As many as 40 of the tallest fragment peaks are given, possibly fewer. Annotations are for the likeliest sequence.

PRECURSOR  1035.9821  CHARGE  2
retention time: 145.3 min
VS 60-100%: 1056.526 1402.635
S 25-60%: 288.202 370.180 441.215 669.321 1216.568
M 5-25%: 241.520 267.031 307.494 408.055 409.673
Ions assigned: 288.202 [y2 +LR] | 1056.526 [y9] | 1216.568 [y10 +C[Carbamidomethyl]] | 1402.635 [y11 +W] | 370.180 [b3 +C[Pyro-carbamidomethyl]LI] | 441.215 [b4 +A] | 669.321 [b6 +EV]
Suggested sequence: C[Pyro-carbamidomethyl]LIAEVWC[Carbamidomethyl]PEADLQDLR (40%) or another sequence or form (60%)
Neutral mass: 2069.950 Da

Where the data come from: Source organism: Homo sapiens. Sample conditions: material: retinal pigment epithelium, organelle-enriched fraction; clinical group: early AMD (Minnesota Grading System stage 2). The protease here was trypsin. The experiment used Orbitrap Fusion Lumos as its mass spectrometer.